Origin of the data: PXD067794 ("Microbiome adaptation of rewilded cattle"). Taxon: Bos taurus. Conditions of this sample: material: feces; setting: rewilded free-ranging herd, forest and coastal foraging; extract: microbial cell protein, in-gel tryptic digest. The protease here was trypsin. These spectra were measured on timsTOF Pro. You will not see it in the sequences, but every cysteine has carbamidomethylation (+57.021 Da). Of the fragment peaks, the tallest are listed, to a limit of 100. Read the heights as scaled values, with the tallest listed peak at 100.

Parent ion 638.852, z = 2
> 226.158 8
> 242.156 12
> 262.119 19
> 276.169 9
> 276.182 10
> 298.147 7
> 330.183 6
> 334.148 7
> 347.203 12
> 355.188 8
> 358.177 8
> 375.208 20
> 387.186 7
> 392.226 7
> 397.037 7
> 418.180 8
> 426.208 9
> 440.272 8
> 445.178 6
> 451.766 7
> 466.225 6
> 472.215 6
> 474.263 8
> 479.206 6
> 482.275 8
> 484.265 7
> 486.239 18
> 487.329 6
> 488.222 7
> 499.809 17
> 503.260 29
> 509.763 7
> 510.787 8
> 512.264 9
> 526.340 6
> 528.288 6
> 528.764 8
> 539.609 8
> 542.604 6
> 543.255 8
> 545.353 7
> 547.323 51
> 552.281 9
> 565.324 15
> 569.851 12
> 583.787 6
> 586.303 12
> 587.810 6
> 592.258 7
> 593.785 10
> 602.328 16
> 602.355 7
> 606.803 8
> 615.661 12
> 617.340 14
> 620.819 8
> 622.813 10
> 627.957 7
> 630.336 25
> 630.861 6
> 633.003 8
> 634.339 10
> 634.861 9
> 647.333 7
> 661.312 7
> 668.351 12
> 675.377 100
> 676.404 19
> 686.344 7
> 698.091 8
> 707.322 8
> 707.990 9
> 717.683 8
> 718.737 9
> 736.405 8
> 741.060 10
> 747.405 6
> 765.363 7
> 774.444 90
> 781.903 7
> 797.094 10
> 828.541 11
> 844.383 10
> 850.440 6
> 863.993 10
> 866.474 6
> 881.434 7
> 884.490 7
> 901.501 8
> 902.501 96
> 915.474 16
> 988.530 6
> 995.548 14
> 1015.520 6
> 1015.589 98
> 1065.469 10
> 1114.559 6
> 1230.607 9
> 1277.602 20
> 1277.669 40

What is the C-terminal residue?
Residue: arginine (R).

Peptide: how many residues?
A total of 11 residues.

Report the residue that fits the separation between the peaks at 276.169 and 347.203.
Here the gap is 71.034, a match for alanine (A) with its residue mass of 71.037.

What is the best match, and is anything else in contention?
#1 FNLQVQSLATR [0.99]

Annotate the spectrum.
262.12 is b2, 276.17 is y2, 347.20 is y3, 358.18 is b3-NH3, 375.21 is b3, 486.24 is b4-NH3, 503.26 is b4, 547.32 is y5, 565.32 is y10++, 602.33 is b5, 630.34 is prec-NH3++, 675.38 is y6, 774.44 is y7, 884.49 is y8-H2O, 902.50 is y8, 1015.59 is y9

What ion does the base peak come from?
m/z 675.377 is labelled y6, which refers to the last 6 residues (QSLATR), charge 1+.

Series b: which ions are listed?
b2, b3, b4 and b5.

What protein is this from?
PRG3 protein (PRG3, A4IFV9), residues 137 to 147.

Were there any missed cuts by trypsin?
None.